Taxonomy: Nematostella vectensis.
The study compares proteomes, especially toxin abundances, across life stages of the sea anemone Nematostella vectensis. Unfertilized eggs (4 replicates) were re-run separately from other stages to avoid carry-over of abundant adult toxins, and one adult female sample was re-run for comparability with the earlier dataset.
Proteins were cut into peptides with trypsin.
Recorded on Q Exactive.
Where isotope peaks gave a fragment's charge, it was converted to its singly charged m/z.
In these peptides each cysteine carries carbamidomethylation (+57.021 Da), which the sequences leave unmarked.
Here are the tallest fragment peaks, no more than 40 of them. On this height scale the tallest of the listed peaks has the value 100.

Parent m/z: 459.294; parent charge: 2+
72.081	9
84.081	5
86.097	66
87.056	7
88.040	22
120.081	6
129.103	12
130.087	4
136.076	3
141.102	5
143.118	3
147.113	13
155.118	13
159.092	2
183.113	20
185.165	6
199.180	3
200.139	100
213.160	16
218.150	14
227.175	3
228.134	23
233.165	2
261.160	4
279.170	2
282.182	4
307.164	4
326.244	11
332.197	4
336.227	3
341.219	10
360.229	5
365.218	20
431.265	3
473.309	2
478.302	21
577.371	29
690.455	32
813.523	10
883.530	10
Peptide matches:
#1 NLLVLFAK - 99%
Modified residues: none
Share of listed intensity explained: 81%
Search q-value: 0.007
Measured neutral mass: 916.573 Da
Order taken from the database: N1-L2
Peak annotations: [(147.113, "y1 +K"), (218.150, "y2 +A"), (365.218, "y3 +F"), (478.302, "y4 +L"), (577.371, "y5 +V"), (690.455, "y6 +L"), (228.134, "b2 +NL"), (341.219, "b3 +L"), (129.103, "y1-H2O"), (130.087, "y1-NH3"), (87.056, "a1"), (200.139, "a2"), (185.165, "internal LV-CO"), (199.180, "internal LL-CO"), (213.160, "internal LV"), (227.175, "internal LL"), (233.165, "internal LF-CO"), (261.160, "internal LF"), (326.244, "internal LLV"), (332.197, "internal LFA"), (360.229, "internal VLF"), (431.265, "internal VLFA"), (473.309, "internal LVLF"), (72.081, "Imm-V"), (84.081, "Imm-K-NH3"), (86.097, "Imm-L/I"), (120.081, "Imm-F")]